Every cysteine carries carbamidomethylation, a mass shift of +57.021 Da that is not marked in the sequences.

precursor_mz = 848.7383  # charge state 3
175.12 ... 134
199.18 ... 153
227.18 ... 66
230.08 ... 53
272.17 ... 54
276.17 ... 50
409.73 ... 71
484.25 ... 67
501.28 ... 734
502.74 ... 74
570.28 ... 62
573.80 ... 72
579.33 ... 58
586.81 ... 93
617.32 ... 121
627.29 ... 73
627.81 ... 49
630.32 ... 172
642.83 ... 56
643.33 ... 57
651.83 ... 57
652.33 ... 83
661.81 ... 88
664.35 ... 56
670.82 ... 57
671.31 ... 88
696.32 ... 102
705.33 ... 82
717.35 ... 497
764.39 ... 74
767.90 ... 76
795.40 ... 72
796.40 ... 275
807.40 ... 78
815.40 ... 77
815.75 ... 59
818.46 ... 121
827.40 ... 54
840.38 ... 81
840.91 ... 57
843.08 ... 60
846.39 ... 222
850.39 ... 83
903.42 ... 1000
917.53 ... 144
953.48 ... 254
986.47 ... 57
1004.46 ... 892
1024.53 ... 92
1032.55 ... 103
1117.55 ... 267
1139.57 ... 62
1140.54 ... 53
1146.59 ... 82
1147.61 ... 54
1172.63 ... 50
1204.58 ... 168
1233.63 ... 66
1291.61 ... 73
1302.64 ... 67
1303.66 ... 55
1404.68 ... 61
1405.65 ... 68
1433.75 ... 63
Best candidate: [Acetyl]-IISSHGCKVDNSSLTGESEPQTR
Conf.: confident
Calculated mass: 2543.1922 Da | Explained intensity: 57% | Bonds covered: 13 of 22 | Protein: Sodium/potassium-transporting ATPase subunit alpha-2 (ATP1A2, P50993) | Protein's organism: Homo sapiens | Observed mass: 2543.193 Da
Matched peaks:
- y8, 903.42
- y9, 1004.46
- y4, 501.28
- y6, 717.35
- y10, 1117.55
- y7, 846.39
- y5, 630.32
- y11, 1204.58
- y1, 175.12
- b9, 1024.53
- b12-H2O²⁺, 661.81
- b13-H2O²⁺, 705.33
- y9²⁺, 502.74
- y12, 1291.61
- y13, 1405.65
- y4-NH3, 484.25
- b10²⁺, 570.28
- b16-H2O²⁺, 840.91
- int DN, 230.08
- y2, 276.17

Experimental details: The specimen is from Homo sapiens. Conditions of this sample: run type: fraction series; strain: Jurkat; material: cell lysate; extract: ubiquitinated peptides (COFRADIC enrichment); method: Q Exactive. Proteolysis: trypsin. Precursors were fragmented using HCD.